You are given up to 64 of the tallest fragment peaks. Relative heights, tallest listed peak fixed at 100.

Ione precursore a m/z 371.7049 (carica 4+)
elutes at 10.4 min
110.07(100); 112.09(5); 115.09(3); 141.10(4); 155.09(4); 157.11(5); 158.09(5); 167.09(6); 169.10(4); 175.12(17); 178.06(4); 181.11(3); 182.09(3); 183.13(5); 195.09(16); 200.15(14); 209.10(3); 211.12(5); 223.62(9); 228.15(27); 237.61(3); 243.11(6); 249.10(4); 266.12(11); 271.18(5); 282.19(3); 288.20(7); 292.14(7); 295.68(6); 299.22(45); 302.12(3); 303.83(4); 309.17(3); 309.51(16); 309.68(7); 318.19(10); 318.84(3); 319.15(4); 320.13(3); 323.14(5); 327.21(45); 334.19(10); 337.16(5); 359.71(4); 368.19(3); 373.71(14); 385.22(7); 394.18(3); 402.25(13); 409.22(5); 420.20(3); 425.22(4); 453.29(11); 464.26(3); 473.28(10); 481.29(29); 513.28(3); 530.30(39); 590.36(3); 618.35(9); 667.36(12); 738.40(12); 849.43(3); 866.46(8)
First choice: RAVPGHQAHGANLR (confident)
PTMs: none
Precursor error: -0.8 ppm
Order taken from the database: R1-A2, P4-G5
Assigned peaks: 110.07 [imm H] | 112.09 [imm R-17] | 157.11 [y1-18] | 158.09 [y1-17] | 167.09 [int(GH-28)] | 175.12 [y1] | 181.11 [int(AH-28)] | 195.09 [int(GH)] | 200.15 [a2] | 209.10 [int(AH)] | 211.12 [b2-17] | 228.15 [b2] | 243.11 [int(GAN)] | 266.12 [int(HQ)] | 271.18 [y2-17] | 288.20 [y2] | 292.14 [int(PGH)] | 299.22 [a3] | 309.68 [b6^2] | 318.84 [b9^3] | 323.14 [int(GHQ)] | 327.21 [b3] | 334.19 [y6^2] | 337.16 [int(HQA)] | 373.71 [b7^2] | 385.22 [y3-17] | 394.18 [int(GHQA)] | 402.25 [y3] | 409.22 [b8^2] | 420.20 [int(PGHQ)] | 425.22 [y8-17^2] | 453.29 [a5] | 464.26 [b5-17] | 473.28 [y4] | 481.29 [b5] | 513.28 [y5-17] | 530.30 [y5] | 590.36 [a6] | 618.35 [b6] | 667.36 [y6] | 738.40 [y7] | 849.43 [y8-17] | 866.46 [y8]

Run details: Recorded for this sample: run type: standard. Fragmentation mode: HCD. The peptides are synthetic standards.